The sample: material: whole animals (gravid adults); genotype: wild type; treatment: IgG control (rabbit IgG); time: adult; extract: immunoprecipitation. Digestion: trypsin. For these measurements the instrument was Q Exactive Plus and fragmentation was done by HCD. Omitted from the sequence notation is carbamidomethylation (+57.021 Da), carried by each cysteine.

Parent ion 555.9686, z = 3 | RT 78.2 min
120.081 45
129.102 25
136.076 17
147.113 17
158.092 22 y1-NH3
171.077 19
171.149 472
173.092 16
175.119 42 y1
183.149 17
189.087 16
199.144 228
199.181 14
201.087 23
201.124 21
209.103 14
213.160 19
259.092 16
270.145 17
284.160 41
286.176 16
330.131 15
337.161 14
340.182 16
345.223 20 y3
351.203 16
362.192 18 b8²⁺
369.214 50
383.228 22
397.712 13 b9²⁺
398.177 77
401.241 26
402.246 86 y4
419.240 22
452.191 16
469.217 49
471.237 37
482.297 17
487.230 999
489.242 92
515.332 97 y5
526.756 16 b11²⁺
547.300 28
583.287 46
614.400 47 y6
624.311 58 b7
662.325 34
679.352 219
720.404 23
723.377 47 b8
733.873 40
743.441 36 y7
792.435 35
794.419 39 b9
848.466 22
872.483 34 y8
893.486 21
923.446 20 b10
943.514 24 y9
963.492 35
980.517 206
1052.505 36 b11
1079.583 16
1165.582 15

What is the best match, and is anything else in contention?
IHSSAGAVAEEVIGGIR
Confidence: very high

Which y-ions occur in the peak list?
y1, y3, y4, y5, y6, y7, y8 and y9.